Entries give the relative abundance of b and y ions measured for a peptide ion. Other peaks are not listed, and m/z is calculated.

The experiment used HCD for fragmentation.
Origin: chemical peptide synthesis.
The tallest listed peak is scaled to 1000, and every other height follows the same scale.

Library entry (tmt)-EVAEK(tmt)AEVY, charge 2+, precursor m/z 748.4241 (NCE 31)
608.353;1000 (b7(2+))
657.887;570 (b8(2+))
359.213;200 (b1)
543.832;180 (b6(2+))
508.313;130 (b5(2+))
1038.567;130 (y7)
458.281;120 (b2)
1137.635;120 (y8)
838.487;100 (y5)
529.318;80 (b3)
967.530;50 (y6)
1015.619;10 (b5)
1086.656;10 (b6)
1215.698;10 (b7)

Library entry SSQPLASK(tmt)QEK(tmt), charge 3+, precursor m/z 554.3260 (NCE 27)
679.924;1000 (y8(2+))
539.337;190 (y5(2+))
574.856;160 (y6(2+))
631.398;60 (y7(2+))
495.821;50 (y4(2+))
633.377;50 (y3)
303.130;30 (b3)
376.276;30 (y1)
505.318;30 (y2)
514.801;20 (b8(2+))
584.304;20 (b6)
743.953;20 (y9(2+))
513.267;10 (b5)

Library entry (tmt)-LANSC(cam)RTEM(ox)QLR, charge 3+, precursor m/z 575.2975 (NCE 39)
175.119;1000 (y1)
581.298;610 (b8(2+))
528.334;430 (b3)
615.366;270 (b4)
343.254;260 (b1)
414.291;260 (b2)
466.253;260 (b6(2+))
416.262;160 (y3)
775.397;160 (b5)
654.816;150 (b9(2+))
718.845;150 (b10(2+))
288.203;100 (y2)
563.297;90 (y4)
793.387;80 (y6)
516.777;70 (b7(2+))
691.319;50 (y11(2+))
692.340;40 (y5)
655.801;30 (y10(2+))
397.197;10 (y6(2+))

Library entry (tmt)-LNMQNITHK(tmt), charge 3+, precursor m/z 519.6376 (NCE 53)
457.297;1000 (b2)
376.276;550 (y1)
343.254;460 (b1)
588.338;180 (b3)
257.171;170 (y2(2+))
513.335;140 (y2)
716.396;110 (b4)
614.382;50 (y3)
830.439;50 (b5)

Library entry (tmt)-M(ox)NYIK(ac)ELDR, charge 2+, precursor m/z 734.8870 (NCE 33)
175.119;1000 (y1)
702.378;610 (y5)
403.230;230 (y3)
1092.568;170 (y8)
590.318;150 (b7(2+))
767.396;100 (b4)
654.312;90 (b3)
377.206;80 (b1)
815.462;80 (y6)
290.146;60 (y2)
937.501;60 (b5)
978.525;60 (y7)
1066.544;60 (b6)
1294.655;60 (b8)
532.273;50 (y4)
469.254;30 (b5(2+))
491.249;30 (b2)
1179.628;20 (b7)
533.776;10 (b6(2+))

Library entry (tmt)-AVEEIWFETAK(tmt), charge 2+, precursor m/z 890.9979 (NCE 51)
301.207;1000 (b1)
529.318;740 (b3)
658.361;660 (b4)
400.276;470 (b2)
376.276;140 (y1)
771.445;90 (b5)
447.313;70 (y2)
548.361;60 (y3)
677.403;20 (y4)
824.472;10 (y5)
957.524;10 (b6)

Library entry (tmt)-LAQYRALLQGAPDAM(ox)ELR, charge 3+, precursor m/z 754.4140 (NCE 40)
288.203;1000 (y2)
175.119;850 (y1)
542.350;370 (b3)
813.962;320 (b13(2+))
343.254;300 (b1)
672.404;280 (b10(2+))
705.413;270 (b4)
707.922;260 (b11(2+))
414.291;210 (b2)
431.261;150 (b5(2+))
417.246;130 (y3)
643.893;110 (b9(2+))
523.321;100 (b7(2+))
579.863;90 (b8(2+))
635.318;70 (y5)
849.480;70 (b14(2+))
466.779;50 (b6(2+))
1158.720;40 (b8)
861.514;30 (b5)
1414.837;30 (b11)
424.203;20 (y7(2+))
756.448;20 (b12(2+))
847.398;20 (y7)
1343.800;20 (b10)
932.552;10 (b6)
975.456;10 (y9)
1626.917;10 (b13)

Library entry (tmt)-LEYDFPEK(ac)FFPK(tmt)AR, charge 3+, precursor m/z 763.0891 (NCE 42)
750.387;1000 (b4)
472.297;410 (b2)
343.254;320 (b1)
700.467;310 (y4)
175.119;270 (y1)
897.456;240 (b5)
695.906;150 (y9(2+))
847.535;140 (y5)
994.604;130 (y6)
1390.804;130 (y9)
350.737;120 (y4(2+))
635.360;120 (b3)
582.858;90 (y7(2+))
1123.551;70 (b7)
1293.752;70 (y8)
246.156;60 (y2)
424.271;60 (y5(2+))
769.440;60 (y10(2+))
1164.709;60 (y7)
603.414;30 (y3)
647.379;30 (y8(2+))
1537.873;30 (y10)
497.805;20 (y6(2+))
826.954;10 (y11(2+))
1440.725;10 (b9)
1652.900;10 (y11)

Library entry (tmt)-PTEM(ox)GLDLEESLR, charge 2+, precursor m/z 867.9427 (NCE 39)
746.404;1000 (y6)
175.119;620 (y1)
375.235;420 (y3)
557.313;400 (b3)
504.278;380 (y4)
428.271;210 (b2)
1031.537;170 (y9)
288.203;120 (y2)
989.481;110 (b7)
861.431;70 (y7)
761.370;50 (b5)
633.320;40 (y5)
327.223;30 (b1)
704.349;30 (b4)
874.454;30 (b6)
974.515;30 (y8)

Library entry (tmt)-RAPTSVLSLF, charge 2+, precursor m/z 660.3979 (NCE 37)
521.316;1000 (b8(2+))
477.800;670 (b7(2+))
421.258;400 (b6(2+))
841.509;260 (b6)
1041.625;220 (b8)
371.724;180 (b5(2+))
577.858;140 (b9(2+))
954.593;140 (b7)
166.086;130 (y1)
279.170;120 (y2)
742.441;100 (b5)
386.271;60 (b1)
578.355;50 (y5)
457.308;30 (b2)
1154.709;20 (b9)
655.409;10 (b4)

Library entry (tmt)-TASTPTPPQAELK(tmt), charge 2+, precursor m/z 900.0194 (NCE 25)
590.335;1000 (b4)
1011.604;710 (y7)
1209.704;710 (y9)
788.435;640 (b6)
376.276;280 (y1)
489.287;250 (b3)
402.255;240 (b2)
489.360;240 (y2)
506.305;180 (y7(2+))
331.218;170 (b1)
618.402;110 (y3)
689.440;100 (y4)
1397.784;100 (y11)
914.551;80 (y6)
1423.763;80 (b12)
1468.821;80 (y12)
605.356;50 (y9(2+))
655.880;40 (y10(2+))
1110.599;40 (b9)
1112.651;40 (y8)
1181.636;40 (b10)
885.488;30 (b7)
817.498;20 (y5)
687.387;10 (b5)

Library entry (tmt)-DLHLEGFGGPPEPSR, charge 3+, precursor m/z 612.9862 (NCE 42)
458.281;1000 (b2)
298.174;880 (b3(2+))
345.197;710 (b1)
595.340;510 (b3)
359.204;470 (y3)
585.299;210 (y5)
175.119;170 (y1)
447.748;150 (b6(2+))
354.716;120 (b4(2+))
419.237;120 (b5(2+))
796.395;120 (y8)
341.680;90 (y6(2+))
682.352;80 (y6)
1000.485;70 (y10)
293.153;60 (y5(2+))
739.373;50 (y7)
488.246;30 (y4)
708.424;30 (b4)
1129.527;30 (y11)
262.151;20 (y2)
549.793;20 (b8(2+))
578.303;20 (b9(2+))
837.467;20 (b5)
943.463;20 (y9)
894.488;10 (b6)

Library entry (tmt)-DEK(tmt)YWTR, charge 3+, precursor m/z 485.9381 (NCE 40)
175.119;1000 (y1)
497.784;540 (b4(2+))
416.252;470 (b3(2+))
345.197;330 (b1)
556.309;290 (y6(2+))
474.240;190 (b2)
590.824;180 (b5(2+))
462.246;150 (y3)
276.167;130 (y2)
625.309;110 (y4)
491.787;100 (y5(2+))

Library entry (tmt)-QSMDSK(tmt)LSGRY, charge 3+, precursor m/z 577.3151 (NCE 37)
520.309;1000 (y7(2+))
691.328;820 (b4)
568.313;590 (b6(2+))
696.881;300 (b9(2+))
624.855;280 (b7(2+))
686.858;280 (y10(2+))
358.229;260 (b1)
668.371;200 (b8(2+))
445.261;170 (b2)
476.793;140 (y6(2+))
577.822;130 (y8(2+))
576.301;110 (b3)
182.081;100 (y1)
482.236;80 (y4)
595.320;80 (y5)
643.342;60 (y9(2+))
1372.709;60 (y10)
395.204;50 (y3)
1154.637;40 (y8)
1039.610;30 (y7)
338.182;20 (y2)